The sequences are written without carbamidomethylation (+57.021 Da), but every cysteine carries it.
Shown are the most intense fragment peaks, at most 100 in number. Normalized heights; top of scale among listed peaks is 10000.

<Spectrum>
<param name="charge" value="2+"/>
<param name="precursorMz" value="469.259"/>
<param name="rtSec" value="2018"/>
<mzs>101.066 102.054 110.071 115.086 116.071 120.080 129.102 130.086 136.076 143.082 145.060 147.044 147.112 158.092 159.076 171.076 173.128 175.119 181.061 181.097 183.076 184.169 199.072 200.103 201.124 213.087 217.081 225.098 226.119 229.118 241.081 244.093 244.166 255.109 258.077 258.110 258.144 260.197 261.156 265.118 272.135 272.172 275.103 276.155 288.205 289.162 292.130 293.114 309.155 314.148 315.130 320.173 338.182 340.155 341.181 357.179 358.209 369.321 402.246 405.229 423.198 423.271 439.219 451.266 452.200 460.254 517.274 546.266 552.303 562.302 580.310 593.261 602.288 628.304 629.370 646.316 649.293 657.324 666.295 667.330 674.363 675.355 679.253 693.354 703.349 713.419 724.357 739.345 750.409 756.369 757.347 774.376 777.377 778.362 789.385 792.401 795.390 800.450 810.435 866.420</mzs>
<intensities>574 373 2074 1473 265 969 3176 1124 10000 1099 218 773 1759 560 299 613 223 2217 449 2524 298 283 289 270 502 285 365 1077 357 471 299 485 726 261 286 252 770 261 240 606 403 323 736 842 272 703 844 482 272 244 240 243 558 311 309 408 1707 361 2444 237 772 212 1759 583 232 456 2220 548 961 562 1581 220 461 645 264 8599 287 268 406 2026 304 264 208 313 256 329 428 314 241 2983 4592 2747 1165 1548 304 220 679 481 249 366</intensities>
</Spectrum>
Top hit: HSLIEPNK
Confidence in the match: confident
Chemical formula: C41H68N12O13
Monoisotopic mass: 936.5029 Da
Intensity explained: 21%
Bonds covered: 7 of 7
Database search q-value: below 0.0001
Source protein: Alpha-carbonic anhydrase domain-containing protein (g.42336, A0A1B6GVU7)
Precursor neutral mass: 936.503 Da
Residues whose order the peaks leave open: none
Peak assignments: immonium E at 102.054; immonium H at 110.071; y1-H2O at 129.102; y1-NH3 at 130.086; y1 at 147.112; b2 at 225.098; y2 at 261.156; b3-H2O at 320.173; b3 at 338.182; y3-NH3 at 341.181; y3 at 358.209; a4 at 423.271; b4 at 451.266; precursor-H2O++ at 460.254; b5-H2O at 562.302; b5 at 580.310; y6 at 713.419; b7-NH3 at 774.376; y7 at 800.450

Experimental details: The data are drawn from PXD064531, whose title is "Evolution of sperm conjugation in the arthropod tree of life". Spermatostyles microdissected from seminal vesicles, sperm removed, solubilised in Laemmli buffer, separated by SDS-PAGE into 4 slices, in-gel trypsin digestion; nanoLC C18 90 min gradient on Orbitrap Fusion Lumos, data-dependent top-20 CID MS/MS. Conditions of this sample: organism: Cuerna striata; material: spermatostyles (pooled from several males); extract: SDS-PAGE gel slice, in-gel tryptic digest; fraction: gel slice 2. The protease here was trypsin. Instrument of acquisition: Orbitrap Fusion Lumos.